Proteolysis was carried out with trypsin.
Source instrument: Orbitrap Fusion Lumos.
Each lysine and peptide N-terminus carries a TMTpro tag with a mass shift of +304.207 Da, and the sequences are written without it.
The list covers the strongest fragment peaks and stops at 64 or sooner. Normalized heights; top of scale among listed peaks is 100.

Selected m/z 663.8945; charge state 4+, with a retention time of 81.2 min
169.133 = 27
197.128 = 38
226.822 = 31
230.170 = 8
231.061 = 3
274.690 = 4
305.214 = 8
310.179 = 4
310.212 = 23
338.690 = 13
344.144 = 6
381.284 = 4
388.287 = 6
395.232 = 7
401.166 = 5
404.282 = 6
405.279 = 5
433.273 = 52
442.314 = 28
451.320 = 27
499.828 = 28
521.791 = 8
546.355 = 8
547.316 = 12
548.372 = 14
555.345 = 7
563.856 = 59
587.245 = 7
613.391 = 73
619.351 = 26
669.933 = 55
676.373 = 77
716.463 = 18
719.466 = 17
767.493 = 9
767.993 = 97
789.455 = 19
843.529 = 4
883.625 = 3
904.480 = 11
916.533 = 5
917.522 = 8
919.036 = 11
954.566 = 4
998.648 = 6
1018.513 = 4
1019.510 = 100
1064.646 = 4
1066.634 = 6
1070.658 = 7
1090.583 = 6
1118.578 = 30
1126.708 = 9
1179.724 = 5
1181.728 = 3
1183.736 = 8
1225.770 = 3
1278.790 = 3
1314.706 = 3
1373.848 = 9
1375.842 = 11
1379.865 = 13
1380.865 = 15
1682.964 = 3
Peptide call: QWGIDDVPVIVQDKK, confident, 99%
Theoretical neutral mass: 2651.5468 Da
Error: +0.8 ppm
Share of listed intensity explained: 75%
Backbone bonds with an ion: 14 of 14
Residues whose order the peaks leave open: none
Explained peaks:
- 169.133: internal VP-CO
- 197.128: internal VP
- 231.061: internal DD
- 305.214: intact tag
- 310.212: internal PVI
- 344.144: internal IDD
- 401.166: internal GIDD
- 405.279: a1
- 433.273: b1
- 442.314: y2 2+
- 451.320: y1
- 499.828: y3 2+
- 555.345: y4-NH3 2+
- 563.856: y4 2+
- 613.391: y5 2+
- 619.351: b2
- 669.933: y6 2+
- 676.373: b3
- 719.466: y7 2+
- 767.993: y8 2+
- 789.455: b4
- 883.625: y2
- 904.480: b5
- 998.648: y3
- 1019.510: b6
- 1090.583: a7
- 1118.578: b7
- 1126.708: y4
- 1225.770: y5
- 1314.706: b9